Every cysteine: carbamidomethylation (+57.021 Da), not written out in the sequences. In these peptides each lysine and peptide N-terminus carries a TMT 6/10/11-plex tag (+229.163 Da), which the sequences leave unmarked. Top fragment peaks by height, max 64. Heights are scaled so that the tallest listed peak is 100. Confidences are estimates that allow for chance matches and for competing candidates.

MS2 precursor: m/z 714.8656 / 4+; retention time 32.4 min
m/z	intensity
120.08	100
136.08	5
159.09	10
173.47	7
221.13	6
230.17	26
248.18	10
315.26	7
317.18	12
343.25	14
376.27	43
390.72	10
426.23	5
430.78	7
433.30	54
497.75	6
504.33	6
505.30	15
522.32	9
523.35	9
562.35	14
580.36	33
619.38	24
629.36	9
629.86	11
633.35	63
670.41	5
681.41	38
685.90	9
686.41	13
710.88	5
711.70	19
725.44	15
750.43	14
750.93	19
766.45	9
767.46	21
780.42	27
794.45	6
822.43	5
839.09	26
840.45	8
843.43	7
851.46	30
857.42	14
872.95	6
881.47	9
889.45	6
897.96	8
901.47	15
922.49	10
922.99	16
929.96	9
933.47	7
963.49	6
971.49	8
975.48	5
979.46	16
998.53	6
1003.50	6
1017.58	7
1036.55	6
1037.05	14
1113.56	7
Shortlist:
* AGFQFAFDTVDREPM[+15.9949]FATFGK [99%]
Modified residues: oxidation on M15; Bonds covered: 12 of 20; Source protein: O-methyltransferase C-terminal domain-containing protein (CTHT_0014040, G0S1L6); Location: 272-292; Protein's organism: Chaetomium thermophilum; Neutral mass: 2855.433 Da
Fragment ions:
120.08 imm F
230.17 intact tag
376.27 y1
433.30 y2
505.30 b3
562.35 y3-H2O
580.36 y3
633.35 b4
681.41 y4
780.42 b5
851.46 b6
857.42 b13²⁺
897.96 y14-CH4SO²⁺
929.96 y14²⁺
979.46 b15²⁺
998.53 b7
1003.50 y15²⁺
1113.56 b8

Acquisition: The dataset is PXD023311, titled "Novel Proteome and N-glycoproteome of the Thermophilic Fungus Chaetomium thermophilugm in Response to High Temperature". Derived from Thermochaetoides thermophila. Recorded for this sample: strain: CGMCC 3.17990; material: mycelium; medium: CCM medium; time: 3 days growth; temperature: 30, 50 and 55 °C mixed in one TMT set; fraction: 13. Digestion protease: trypsin. Data were collected with HCD fragmentation on Q Exactive Plus.